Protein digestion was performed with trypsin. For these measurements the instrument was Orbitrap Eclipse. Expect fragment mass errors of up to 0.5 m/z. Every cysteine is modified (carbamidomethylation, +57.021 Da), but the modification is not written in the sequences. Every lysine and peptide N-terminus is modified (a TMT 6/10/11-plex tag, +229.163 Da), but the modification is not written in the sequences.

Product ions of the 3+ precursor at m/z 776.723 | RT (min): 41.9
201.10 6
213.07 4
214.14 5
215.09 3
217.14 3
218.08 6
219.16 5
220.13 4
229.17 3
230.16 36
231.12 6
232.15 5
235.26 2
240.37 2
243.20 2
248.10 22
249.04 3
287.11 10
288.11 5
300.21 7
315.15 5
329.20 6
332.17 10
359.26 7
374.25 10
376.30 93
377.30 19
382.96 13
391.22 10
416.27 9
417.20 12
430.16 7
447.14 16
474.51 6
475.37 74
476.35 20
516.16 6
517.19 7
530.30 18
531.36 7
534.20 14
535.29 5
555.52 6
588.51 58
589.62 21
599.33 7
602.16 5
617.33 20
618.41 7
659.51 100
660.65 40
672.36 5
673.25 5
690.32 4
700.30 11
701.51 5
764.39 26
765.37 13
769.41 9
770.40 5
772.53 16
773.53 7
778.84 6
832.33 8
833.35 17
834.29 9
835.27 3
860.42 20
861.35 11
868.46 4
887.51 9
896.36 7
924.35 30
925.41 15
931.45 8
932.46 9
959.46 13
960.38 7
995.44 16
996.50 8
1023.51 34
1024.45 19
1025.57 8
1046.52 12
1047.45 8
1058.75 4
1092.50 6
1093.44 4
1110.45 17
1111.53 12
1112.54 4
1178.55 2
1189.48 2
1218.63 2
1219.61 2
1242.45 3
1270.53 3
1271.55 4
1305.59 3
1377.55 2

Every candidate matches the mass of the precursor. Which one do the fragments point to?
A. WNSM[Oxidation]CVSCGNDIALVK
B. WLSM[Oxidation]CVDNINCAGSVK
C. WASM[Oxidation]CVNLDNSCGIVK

Candidate A: WNSM[Oxidation]CVSCGNDIALVK. Matching the b and y ions to the spectrum gives 17 for A, 4 for B and 5 for C.

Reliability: secure
Ion assignments:
376.30	y1
475.37	y2
588.51	y3
659.51	y4
772.53	y5
887.51	y6
1058.75	y8
1218.63	y9
416.27	b1
530.30	b2
617.33	b3
764.39	b4
924.35	b5
1023.51	b6
1110.45	b7
1270.53	b8
778.84	b11++
359.26	y1-NH3
599.33	b3-H2O
1092.50	b7-H2O
995.44	a6
377.30	y1 isotope
476.35	y2 isotope
531.36	b2 isotope
589.62	y3 isotope
618.41	b3 isotope
660.65	y4 isotope
765.37	b4 isotope
773.53	y5 isotope
925.41	b5 isotope
1024.45	b6 isotope
1111.53	b7 isotope